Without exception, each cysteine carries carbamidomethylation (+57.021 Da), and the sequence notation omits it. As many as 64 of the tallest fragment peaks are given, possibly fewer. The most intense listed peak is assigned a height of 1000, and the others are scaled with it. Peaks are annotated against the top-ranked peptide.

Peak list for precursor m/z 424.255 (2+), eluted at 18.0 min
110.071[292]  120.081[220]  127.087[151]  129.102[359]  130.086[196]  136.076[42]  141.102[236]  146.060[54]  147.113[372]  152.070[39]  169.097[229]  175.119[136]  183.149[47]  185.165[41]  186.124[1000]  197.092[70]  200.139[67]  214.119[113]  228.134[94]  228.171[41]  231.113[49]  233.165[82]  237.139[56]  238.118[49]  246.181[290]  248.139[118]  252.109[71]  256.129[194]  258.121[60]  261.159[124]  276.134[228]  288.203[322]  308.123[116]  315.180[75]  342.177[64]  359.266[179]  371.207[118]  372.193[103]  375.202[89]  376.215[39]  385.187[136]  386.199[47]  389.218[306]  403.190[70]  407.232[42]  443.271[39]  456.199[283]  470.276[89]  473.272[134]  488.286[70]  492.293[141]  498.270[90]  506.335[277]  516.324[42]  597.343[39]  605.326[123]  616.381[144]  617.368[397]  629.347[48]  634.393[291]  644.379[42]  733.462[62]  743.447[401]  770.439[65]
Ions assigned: 147.11 y1+; 246.18 y2+; 359.27 y3+; 506.34 y4+; 634.39 y5+; 733.46 y6+; 214.12 b2+; 342.18 b3+; 129.10 y1-H2O+; 130.09 y1-NH3+; 228.17 y2-H2O+; 617.37 y5-NH3+; 197.09 b2-NH3+; 186.12 a2+; 375.20 int VQF; 389.22 int QFL; 488.29 int VQFL; 120.08 immonium F
Ranked matches:
- NVQFLVK	99%
Modifications: none; Monoisotopic mass: 846.4963 Da; Intensity explained: 46%; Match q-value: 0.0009; Protein's organism: Mus musculus; Cleavage: one end was not made by the enzyme

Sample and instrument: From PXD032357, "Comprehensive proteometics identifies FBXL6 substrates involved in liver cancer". The biological source of the sample is Mus musculus. Experimental condition: material: liver tissue; health: normal tissue. Proteins were proteolysed with trypsin. Fragmentation was carried out by HCD, with Orbitrap Fusion as the instrument.